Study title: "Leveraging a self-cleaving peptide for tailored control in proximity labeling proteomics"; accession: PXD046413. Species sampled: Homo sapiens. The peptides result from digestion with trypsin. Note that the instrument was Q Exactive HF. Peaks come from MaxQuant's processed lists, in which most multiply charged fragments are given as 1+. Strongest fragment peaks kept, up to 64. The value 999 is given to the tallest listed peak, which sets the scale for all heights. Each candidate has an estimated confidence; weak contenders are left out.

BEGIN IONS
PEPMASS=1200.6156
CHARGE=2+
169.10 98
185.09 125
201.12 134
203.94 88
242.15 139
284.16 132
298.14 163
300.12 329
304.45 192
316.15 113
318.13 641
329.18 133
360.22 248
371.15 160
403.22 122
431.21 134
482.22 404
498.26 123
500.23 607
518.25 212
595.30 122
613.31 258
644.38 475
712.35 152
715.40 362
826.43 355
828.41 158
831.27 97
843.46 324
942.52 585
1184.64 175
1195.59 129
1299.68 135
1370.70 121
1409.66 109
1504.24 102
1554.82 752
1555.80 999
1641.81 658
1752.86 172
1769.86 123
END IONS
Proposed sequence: TTDLSIQSPSADLEVQAGQVNVK
Confidence in the match: 99%
Lower-ranked matches: none
Modified residues: none | Calculated mass: 2399.2180 Da | Precursor error: -0.6 ppm | Share of listed intensity explained: 73% | Bond coverage: 13 of 22 | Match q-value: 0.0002 | Protein match: Protein AHNAK2 (AHNAK2, Q8IVF2) | Species: Homo sapiens | Order taken from the database: T1-D3, I6-Q7, P9-S10, L13-E14, G18-V20, N21-K23
Annotation: {"y3": 360.22, "y6": 644.38, "y7": 715.40, "y8": 843.46, "y9": 942.52, "y11": 1184.64, "y12": 1299.68, "y13": 1370.70, "y15": 1554.82, "y16": 1641.81, "b3": 318.13, "b4": 431.21, "b5": 518.25, "y8-NH3": 826.43, "y17-NH3": 1752.86, "b2-H2O": 185.09, "b3-H2O": 300.12, "b5-H2O": 500.23, "b6-H2O": 613.31, "b8-H2O": 828.41, "a4": 403.22, "int LS": 201.12, "int IQ": 242.15, "int DLS-H2O": 298.14, "int DLS": 316.15, "int SIQ": 329.18, "int PSAD": 371.15}